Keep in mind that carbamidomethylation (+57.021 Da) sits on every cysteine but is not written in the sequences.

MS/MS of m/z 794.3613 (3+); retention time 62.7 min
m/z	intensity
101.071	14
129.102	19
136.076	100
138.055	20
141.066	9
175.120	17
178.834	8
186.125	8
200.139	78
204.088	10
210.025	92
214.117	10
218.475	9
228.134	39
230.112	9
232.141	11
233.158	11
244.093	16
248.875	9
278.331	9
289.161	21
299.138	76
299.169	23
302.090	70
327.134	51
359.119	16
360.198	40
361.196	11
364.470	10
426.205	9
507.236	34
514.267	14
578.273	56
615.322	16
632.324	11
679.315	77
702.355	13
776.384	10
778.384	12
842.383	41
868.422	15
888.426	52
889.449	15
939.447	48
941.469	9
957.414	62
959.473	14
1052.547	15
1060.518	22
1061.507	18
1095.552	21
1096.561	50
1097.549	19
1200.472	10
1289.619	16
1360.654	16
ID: YYVDKGAAALEDQDYTAM(ox)AGGR - secure
Modified residues: oxidation on M18
Monoisotopic mass: 2380.0641 Da
Error: -0.9 ppm
Explained intensity: 51%
Bond coverage: 15 of 21
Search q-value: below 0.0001
Protein match: Succinate-semialdehyde dehydrogenase (BSQ49_09755, A0A3Q8CAE4)
Protein positions: 93-114
Residues whose order the peaks leave open: D4-A8, D12-Q13
Peak annotations: 101.071 is Imm-Q | 136.076 is Imm-Y | 175.120 is y1 | 186.125 is internal-KG | 232.141 is y2 | 244.093 is internal-DQ | 289.161 is y3 | 299.138 is a2 | 327.134 is b2 | 359.119 is internal-DQD | 360.198 is y4 | 426.205 is b3 | 507.236 is y5 | 578.273 is y6 | 615.322 is y7-64 | 679.315 is y7 | 778.384 is y8-64 | 842.383 is y8 | 868.422 is b8 | 939.447 is b9 | 957.414 is y9 | 1052.547 is b10 | 1200.472 is y11

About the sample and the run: Experimental condition: organism: Liquorilactobacillus hordei; strain: TMW 1.1822; material: whole culture cells; treatment: none (single culture); time: 10 hour; medium: water kefir medium. The protease here was trypsin. Which instrument and fragmentation? Q Exactive HF and HCD.